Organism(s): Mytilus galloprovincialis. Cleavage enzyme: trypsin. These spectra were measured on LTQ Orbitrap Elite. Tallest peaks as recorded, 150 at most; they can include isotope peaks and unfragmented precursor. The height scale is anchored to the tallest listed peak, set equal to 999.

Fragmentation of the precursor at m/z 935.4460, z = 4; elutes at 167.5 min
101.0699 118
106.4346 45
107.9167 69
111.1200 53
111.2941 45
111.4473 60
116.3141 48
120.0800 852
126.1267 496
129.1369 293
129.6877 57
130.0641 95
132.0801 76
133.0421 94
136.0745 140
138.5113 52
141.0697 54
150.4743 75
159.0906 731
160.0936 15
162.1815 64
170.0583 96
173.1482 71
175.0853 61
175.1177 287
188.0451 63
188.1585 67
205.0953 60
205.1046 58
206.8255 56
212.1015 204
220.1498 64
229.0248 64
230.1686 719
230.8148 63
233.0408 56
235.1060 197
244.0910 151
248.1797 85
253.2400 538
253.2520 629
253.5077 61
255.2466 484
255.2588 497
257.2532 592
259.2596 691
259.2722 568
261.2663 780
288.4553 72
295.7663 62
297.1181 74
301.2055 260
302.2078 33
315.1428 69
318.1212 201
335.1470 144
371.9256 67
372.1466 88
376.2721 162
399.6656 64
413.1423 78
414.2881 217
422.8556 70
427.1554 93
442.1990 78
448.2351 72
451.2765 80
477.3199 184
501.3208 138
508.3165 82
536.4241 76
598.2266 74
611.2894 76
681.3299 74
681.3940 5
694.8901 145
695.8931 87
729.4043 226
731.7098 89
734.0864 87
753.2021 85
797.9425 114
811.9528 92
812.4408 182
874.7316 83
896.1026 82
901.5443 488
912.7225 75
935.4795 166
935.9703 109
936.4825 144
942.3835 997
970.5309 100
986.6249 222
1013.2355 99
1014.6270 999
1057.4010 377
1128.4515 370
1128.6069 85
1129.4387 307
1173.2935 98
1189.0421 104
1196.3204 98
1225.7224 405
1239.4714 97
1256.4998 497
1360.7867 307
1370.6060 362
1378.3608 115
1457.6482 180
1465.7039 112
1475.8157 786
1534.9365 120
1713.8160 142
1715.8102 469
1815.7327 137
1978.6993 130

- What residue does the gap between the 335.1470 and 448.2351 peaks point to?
  The peaks are 113.0881 apart, matching leucine or isoleucine (L/I) with residue mass 113.0841.

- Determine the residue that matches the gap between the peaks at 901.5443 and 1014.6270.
  The separation is 113.0827, consistent with leucine or isoleucine (L/I) at residue mass 113.0841.

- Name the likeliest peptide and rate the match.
  [TMT6plex]-GK[TMT6plex]EQIPNYSFWQDFGNLQADGC[Carbamidomethyl]NYLC[Carbamidomethyl]R
Posterior probability: 99%

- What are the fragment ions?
  101.07: Imm-Q
120.08: Imm-F
126.13: tag reporter
129.14: tag reporter
133.04: Imm-C(cam)
136.07: Imm-Y
159.09: Imm-W
160.09: Imm-W 13C
175.12: y1
230.17: whole tag
244.09: internal-ADG
318.12: y2-17
335.15: y2
372.15: internal-QADG
448.24: y3
451.28: b4^2
611.29: y4
694.89: b8^2
729.40: b9-18^2
811.95: b10^2
901.54: b4
942.38: y7
1014.63: b5
1057.40: y8
1128.45: y9
1225.72: b7
1239.47: y10-17
1256.50: y10
1475.82: b9

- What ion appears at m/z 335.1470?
  Ion: y2. m/z: 335.1470. Corresponds to the last 2 residues (CR), charge 1+.